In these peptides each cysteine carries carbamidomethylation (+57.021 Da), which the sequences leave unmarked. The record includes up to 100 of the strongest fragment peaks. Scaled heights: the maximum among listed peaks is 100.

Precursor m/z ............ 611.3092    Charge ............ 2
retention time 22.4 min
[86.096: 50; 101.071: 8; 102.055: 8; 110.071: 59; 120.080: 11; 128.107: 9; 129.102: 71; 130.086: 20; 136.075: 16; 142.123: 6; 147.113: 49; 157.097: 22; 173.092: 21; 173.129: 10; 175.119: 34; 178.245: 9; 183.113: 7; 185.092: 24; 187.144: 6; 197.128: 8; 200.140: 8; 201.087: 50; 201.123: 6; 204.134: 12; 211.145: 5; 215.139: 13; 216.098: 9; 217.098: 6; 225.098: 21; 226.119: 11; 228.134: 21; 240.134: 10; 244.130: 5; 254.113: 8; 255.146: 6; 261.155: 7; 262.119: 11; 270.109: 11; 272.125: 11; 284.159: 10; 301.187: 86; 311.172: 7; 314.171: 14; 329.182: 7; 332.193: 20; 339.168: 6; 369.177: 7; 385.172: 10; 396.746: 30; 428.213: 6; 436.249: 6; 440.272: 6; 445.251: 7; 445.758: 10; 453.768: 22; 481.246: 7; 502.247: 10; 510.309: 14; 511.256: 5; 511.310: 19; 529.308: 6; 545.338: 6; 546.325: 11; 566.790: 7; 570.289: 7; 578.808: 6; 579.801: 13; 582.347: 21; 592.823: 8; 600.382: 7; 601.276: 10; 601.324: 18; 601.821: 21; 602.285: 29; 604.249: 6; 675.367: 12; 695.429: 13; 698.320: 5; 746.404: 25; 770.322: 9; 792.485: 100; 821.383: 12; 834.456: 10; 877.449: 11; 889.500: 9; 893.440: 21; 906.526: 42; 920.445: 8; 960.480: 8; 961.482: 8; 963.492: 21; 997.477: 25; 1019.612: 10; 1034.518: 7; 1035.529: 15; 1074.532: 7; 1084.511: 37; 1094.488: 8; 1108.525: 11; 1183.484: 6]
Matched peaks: 147.113 = y1; 261.155 = y2; 332.193 = y3; 546.325 = y5; 675.367 = y6; 746.404 = y7; 893.440 = y8; 511.256 = y9++; 1108.525 = y10; 201.123 = b2; 329.182 = b3; 129.102 = y1-H2O; 130.086 = y1-NH3; 244.130 = y2-NH3; 502.247 = y9-H2O++; 183.113 = b2-H2O; 311.172 = b3-H2O; 173.129 = a2; 301.187 = a3; 86.096 = imm(L/I); 101.071 = imm(Q); 102.055 = imm(E)
Peptide: ISQM(ox)AETIANK (confidence 99%)
Molecular formula: C50H88N14O19S; Bond coverage: 9 of 10

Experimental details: The origin of the sample is Prevotella intermedia ATCC 25611 = DSM 20706. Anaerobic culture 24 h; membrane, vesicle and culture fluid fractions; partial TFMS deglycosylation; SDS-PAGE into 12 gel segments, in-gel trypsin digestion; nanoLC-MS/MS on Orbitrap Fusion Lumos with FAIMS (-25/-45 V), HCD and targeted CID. Conditions of this sample: strain: ATCC 25611; medium: brain-heart infusion and tryptic soy broth with hemin, vitamin K and cysteine; time: 24 h growth. The digesting enzyme was trypsin. MS/MS acquired on Orbitrap Fusion Lumos.